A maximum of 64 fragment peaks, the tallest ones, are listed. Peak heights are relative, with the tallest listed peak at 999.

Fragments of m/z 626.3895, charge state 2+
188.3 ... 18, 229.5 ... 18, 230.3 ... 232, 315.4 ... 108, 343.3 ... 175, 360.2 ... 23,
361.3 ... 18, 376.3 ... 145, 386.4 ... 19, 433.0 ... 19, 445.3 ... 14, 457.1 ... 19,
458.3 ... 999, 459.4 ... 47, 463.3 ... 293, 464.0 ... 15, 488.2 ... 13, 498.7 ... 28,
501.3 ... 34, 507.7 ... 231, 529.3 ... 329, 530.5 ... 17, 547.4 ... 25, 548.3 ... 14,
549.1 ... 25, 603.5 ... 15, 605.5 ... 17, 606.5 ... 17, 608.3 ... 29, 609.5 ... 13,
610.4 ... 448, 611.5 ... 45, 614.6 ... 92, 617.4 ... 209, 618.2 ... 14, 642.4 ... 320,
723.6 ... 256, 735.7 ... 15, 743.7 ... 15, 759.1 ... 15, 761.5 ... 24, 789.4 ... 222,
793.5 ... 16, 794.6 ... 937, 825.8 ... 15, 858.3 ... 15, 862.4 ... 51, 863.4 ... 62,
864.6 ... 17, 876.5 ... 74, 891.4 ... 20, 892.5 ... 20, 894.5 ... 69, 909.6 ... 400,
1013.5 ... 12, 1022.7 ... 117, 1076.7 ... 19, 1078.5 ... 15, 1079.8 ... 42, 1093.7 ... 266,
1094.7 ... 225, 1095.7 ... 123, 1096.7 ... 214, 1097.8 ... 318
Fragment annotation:
376.3: y1 +K(+229.16)
463.3: y2 +S
610.4: y3 +F
723.6: y4 +L
794.6: y5 +A
909.6: y6 +D
343.3: b1 +(+229.16)-L
458.3: b2 +D
529.3: b3 +A
642.4: b4 +L
789.4: b5 +F
876.5: b6 +S
892.5: y6-NH3
315.4: a1
501.3: a3
761.5: a5
617.4: precursor-H2O(2+)
459.4: b2+i
530.5: b3+i
611.5: y3+i
Candidate: (+229.16)-LDALFSK(+229.16)
Posterior probability: 99%
Next best: none in contention
Theoretical neutral mass: 1250.7640 Da; Share of listed intensity explained: 66%; Species: Paratrimastix pyriformis; Measured neutral mass: 1250.764 Da; Order not fixed by the main ion series: none

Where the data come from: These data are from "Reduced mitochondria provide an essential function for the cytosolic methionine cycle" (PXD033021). Species sampled: Paratrimastix pyriformis. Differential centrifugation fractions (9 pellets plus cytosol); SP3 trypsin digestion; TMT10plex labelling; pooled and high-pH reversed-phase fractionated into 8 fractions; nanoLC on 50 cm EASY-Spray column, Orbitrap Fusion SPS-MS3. Experimental condition: material: cells; tmt channels: differential centrifugation subcellular fractions (LOPIT). The proteins were cleaved with trypsin. Run on Orbitrap Fusion, fragmented with CID. Low-resolution MS/MS; allow 0.5 m/z on fragment masses.